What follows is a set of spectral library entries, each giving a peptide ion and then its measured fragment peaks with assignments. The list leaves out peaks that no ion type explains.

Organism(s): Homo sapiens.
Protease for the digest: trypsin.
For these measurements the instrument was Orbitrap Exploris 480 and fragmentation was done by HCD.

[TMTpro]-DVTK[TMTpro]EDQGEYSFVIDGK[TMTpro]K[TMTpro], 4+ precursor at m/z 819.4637
120.08 0.28 F immonium
136.08 0.61 Y immonium
305.21 0.67 whole tag
392.25 0.28 a1
420.24 0.37 b1
451.32 1.00 y1
470.83 0.55 y3^2
519.31 0.17 b2
528.34 0.18 y4^2
576.37 0.24 y5-NH3^2
591.35 0.15 b5^2
648.87 0.51 b6^2
663.40 0.41 internal-TK[TMTpro]E
712.90 0.17 b7^2
805.93 0.26 b9^2
921.97 0.15 b11-H2O^2
930.98 0.24 b11^2
940.64 0.27 y3
1055.67 0.22 y4
1168.75 0.18 y5
Probability: 0.99

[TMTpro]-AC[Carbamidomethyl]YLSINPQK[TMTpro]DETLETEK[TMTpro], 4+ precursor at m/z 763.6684
136.08 0.73 Y immonium
173.13 0.18 internal-LS-CO
183.11 0.09 internal-LS-H2O
187.14 0.06 internal-TL-CO
201.12 0.12 internal-LS
215.14 0.05 internal-TL
226.12 0.11 internal-PQ
228.13 0.06 internal-IN
305.21 0.19 whole tag
376.25 0.24 b1
451.32 0.51 y1
508.29 0.07 a2
536.28 0.82 b2
548.34 0.06 internal-K[TMTpro]D
562.35 0.06 y2-H2O
580.36 0.31 y2
658.42 0.06 internal-PQK[TMTpro]
671.35 0.21 a3
677.38 0.05 internal-K[TMTpro]DE
681.41 0.45 y3
699.35 1.00 b3
773.45 0.13 internal-PQK[TMTpro]D
784.43 0.09 a4
792.44 0.10 y4-H2O
810.45 0.25 y4
812.43 0.45 b4
871.46 0.06 a5
881.45 0.62 b5-H2O
899.46 0.56 b5
902.49 0.09 internal-PQK[TMTpro]DE
923.54 0.10 y5
954.53 0.06 y11-H2O^2
963.54 0.24 y11^2
994.53 0.10 b6-H2O
1003.54 0.06 internal-PQK[TMTpro]DET
1012.55 0.09 b6
1020.56 0.08 y12^2
1024.58 0.08 y6
1126.59 0.14 b7
Probability: 0.99

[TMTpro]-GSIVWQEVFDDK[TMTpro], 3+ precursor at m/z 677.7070
120.08 0.19 F immonium
159.09 0.64 W immonium
183.11 0.02 internal-SI-H2O
201.12 0.03 internal-SI
229.12 0.01 internal-EV
230.11 0.04 internal-QE-CO
235.11 0.02 internal-FD-CO
240.10 0.04 internal-QE-H2O
258.11 0.12 internal-QE
263.10 0.02 internal-FD
286.15 0.03 internal-VW
305.21 0.07 whole tag
315.15 0.14 internal-WQ
339.17 0.01 internal-QEV-H2O
357.18 0.01 internal-QEV
362.24 0.03 b1
414.21 0.01 internal-VWQ
421.27 0.02 a2
431.26 0.02 b2-H2O
444.19 0.05 internal-WQE
449.27 0.17 b2
451.32 0.18 y1
534.36 0.11 a3
544.34 0.04 b3-H2O
562.35 0.50 b3
566.35 0.17 y2
633.43 0.08 a4
661.42 1.00 b4
663.36 0.02 y3-H2O
681.37 0.20 y3
819.50 0.04 a5
828.44 0.20 y4
847.50 0.15 b5
927.51 0.04 y5
975.56 0.04 b6
1056.55 0.02 y6
1104.60 0.04 b7
Probability: 0.99

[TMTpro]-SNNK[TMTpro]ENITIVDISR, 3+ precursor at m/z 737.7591
112.09 0.06 R-NH3 immonium
158.09 0.10 y1-NH3
175.12 0.49 y1
187.14 0.04 internal-IT-CO
215.14 0.05 internal-IT
245.12 0.13 y2-NH3
262.15 0.10 y2
305.21 0.24 whole tag
357.22 0.08 y3-H2O
375.23 1.00 y3
392.25 0.12 b1
473.24 0.05 y4-NH3
490.26 0.13 y4
506.29 0.07 b2
526.82 0.10 b4^2
589.33 0.14 y5
591.34 0.11 b5^2
620.33 0.07 b3
648.36 0.28 b6^2
702.41 0.14 y6
704.91 0.10 b7^2
746.42 0.12 b8-H2O^2
755.43 0.12 b8^2
803.46 0.30 y7
811.97 0.05 b9^2
910.51 0.04 y13^2
916.55 0.11 y8
919.02 0.06 b11^2
1013.56 0.06 y9-NH3
1030.59 0.24 y9
1159.63 0.16 y10
Probability: 0.99

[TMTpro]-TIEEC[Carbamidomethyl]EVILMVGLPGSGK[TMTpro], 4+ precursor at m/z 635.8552
155.08 0.34 internal-PG
203.12 0.16 internal-MV-CO
213.16 0.08 internal-VI
217.14 0.11 internal-LM-CO
227.18 0.13 internal-IL
231.12 0.11 internal-MV
242.11 0.11 internal-PGS
245.13 0.12 internal-LM
270.18 0.08 internal-VGL
272.07 0.07 internal-EC[Carbamidomethyl]-H2O
288.14 0.25 internal-MVG
290.08 0.25 internal-EC[Carbamidomethyl]
305.21 0.19 whole tag
326.24 0.06 internal-VIL
366.22 0.24 y5-H2O^2
375.23 0.80 y5^2
401.22 0.11 internal-LMVG
406.26 0.33 b1
419.12 0.06 internal-EEC[Carbamidomethyl]
451.32 0.34 y1
501.34 0.06 b2-H2O
508.34 0.45 y2
519.35 0.53 b2
595.37 0.39 y3
648.39 0.80 b3
652.40 0.70 y4
731.44 0.09 y5-H2O
749.45 1.00 y5
777.43 0.70 b4
919.56 0.06 y7
937.46 0.19 b5
1038.51 0.09 a6
1066.51 0.68 b6
1165.57 0.33 b7
1278.65 0.07 b8
Probability: 0.99